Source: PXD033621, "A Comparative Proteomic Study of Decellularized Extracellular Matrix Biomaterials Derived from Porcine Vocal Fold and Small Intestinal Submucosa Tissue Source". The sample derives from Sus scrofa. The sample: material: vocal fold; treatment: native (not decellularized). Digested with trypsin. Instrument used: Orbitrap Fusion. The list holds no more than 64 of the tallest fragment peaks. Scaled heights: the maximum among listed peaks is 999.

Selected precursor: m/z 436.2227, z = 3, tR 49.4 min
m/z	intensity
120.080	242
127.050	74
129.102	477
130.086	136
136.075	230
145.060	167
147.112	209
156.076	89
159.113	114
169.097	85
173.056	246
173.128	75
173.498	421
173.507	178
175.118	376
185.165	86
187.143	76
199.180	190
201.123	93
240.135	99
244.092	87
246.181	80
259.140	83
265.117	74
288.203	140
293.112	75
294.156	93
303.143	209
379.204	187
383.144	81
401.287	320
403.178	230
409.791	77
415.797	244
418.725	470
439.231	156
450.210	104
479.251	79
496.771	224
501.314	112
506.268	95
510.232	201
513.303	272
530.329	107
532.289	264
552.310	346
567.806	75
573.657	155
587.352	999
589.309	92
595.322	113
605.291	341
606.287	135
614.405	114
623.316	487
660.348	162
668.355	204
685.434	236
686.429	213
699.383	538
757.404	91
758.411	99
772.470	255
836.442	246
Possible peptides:
1. DGAAGVHFIYTR (firm)
PTMs: none | Molecular formula: C59H87N17O17 | Mass error: -0.2 ppm | Cleavages seen: 8 of 11 | Precursor neutral mass: 1305.646 Da | Residues the ladder does not order: D1-G2, G5-V6, Y10-T11
Peak labels:
120.080	242	imm(F)
127.050	74	unassigned
129.102	477	unassigned
130.086	136	unassigned
136.075	230	imm(Y)
145.060	167	a2
147.112	209	unassigned
156.076	89	unassigned
159.113	114	unassigned
169.097	85	unassigned
173.056	246	b2
173.128	75	unassigned
173.498	421	unassigned
173.507	178	unassigned
175.118	376	y1
185.165	86	unassigned
187.143	76	unassigned
199.180	190	unassigned
201.123	93	unassigned
240.135	99	unassigned
244.092	87	b3
246.181	80	unassigned
259.140	83	y2-NH3
265.117	74	unassigned
288.203	140	unassigned
293.112	75	unassigned
294.156	93	int. GVH
303.143	209	unassigned
379.204	187	unassigned
383.144	81	unassigned
401.287	320	unassigned
403.178	230	unassigned
409.791	77	unassigned
415.797	244	unassigned
418.725	470	y6 2+
439.231	156	y3
450.210	104	unassigned
479.251	79	unassigned
496.771	224	y8 2+
501.314	112	unassigned
506.268	95	unassigned
510.232	201	unassigned
513.303	272	unassigned
530.329	107	unassigned
532.289	264	y9 2+
552.310	346	y4
567.806	75	y10 2+
573.657	155	unassigned
587.352	999	unassigned
589.309	92	unassigned
595.322	113	unassigned
605.291	341	unassigned
606.287	135	unassigned
614.405	114	unassigned
623.316	487	unassigned
660.348	162	unassigned
668.355	204	unassigned
685.434	236	unassigned
686.429	213	unassigned
699.383	538	y5
757.404	91	unassigned
758.411	99	unassigned
772.470	255	unassigned
836.442	246	y6